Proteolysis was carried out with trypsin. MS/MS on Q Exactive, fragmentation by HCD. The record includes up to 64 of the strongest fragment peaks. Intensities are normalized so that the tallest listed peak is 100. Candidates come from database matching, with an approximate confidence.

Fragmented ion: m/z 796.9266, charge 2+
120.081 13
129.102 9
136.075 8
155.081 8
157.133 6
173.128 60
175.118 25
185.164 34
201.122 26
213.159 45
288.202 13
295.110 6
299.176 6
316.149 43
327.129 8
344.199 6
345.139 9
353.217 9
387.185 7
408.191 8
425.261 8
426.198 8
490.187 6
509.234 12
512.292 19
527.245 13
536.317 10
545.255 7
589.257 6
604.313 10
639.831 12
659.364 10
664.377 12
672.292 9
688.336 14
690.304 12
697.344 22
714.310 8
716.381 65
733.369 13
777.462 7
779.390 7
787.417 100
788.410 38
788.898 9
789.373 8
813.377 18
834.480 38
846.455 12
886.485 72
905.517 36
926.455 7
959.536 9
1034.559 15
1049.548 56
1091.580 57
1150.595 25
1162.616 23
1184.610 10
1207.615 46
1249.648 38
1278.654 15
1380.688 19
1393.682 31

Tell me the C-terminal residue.
Arginine, written R.

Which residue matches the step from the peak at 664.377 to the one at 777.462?
The match is leucine or isoleucine (L/I): gap 113.085, residue mass 113.084.

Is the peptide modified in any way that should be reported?
None to report.

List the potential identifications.
VLMSAGEAGLQTFIR (confidence 0.99)

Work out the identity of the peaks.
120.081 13 imm(F)
129.102 9 n/a
136.075 8 n/a
155.081 8 n/a
157.133 6 n/a
173.128 60 n/a
175.118 25 y1
185.164 34 a2
201.122 26 n/a
213.159 45 b2
288.202 13 y2
295.110 6 n/a
299.176 6 n/a
316.149 43 n/a
327.129 8 n/a
344.199 6 b3
345.139 9 internal SAGE
353.217 9 n/a
387.185 7 n/a
408.191 8 n/a
425.261 8 n/a
426.198 8 n/a
490.187 6 n/a
509.234 12 n/a
512.292 19 n/a
527.245 13 n/a
536.317 10 y4
545.255 7 n/a
589.257 6 n/a
604.313 10 n/a
639.831 12 n/a
659.364 10 n/a
664.377 12 y5
672.292 9 n/a
688.336 14 b7
690.304 12 n/a
697.344 22 n/a
714.310 8 n/a
716.381 65 n/a
733.369 13 n/a
777.462 7 y6
779.390 7 n/a
787.417 100 n/a
788.410 38 precursor-17^2
788.898 9 n/a
789.373 8 n/a
813.377 18 n/a
834.480 38 y7
846.455 12 n/a
886.485 72 n/a
905.517 36 y8
926.455 7 n/a
959.536 9 n/a
1034.559 15 y9
1049.548 56 n/a
1091.580 57 y10
1150.595 25 n/a
1162.616 23 y11
1184.610 10 n/a
1207.615 46 n/a
1249.648 38 y12
1278.654 15 n/a
1380.688 19 y13
1393.682 31 n/a

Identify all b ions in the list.
b2, b3 and b7.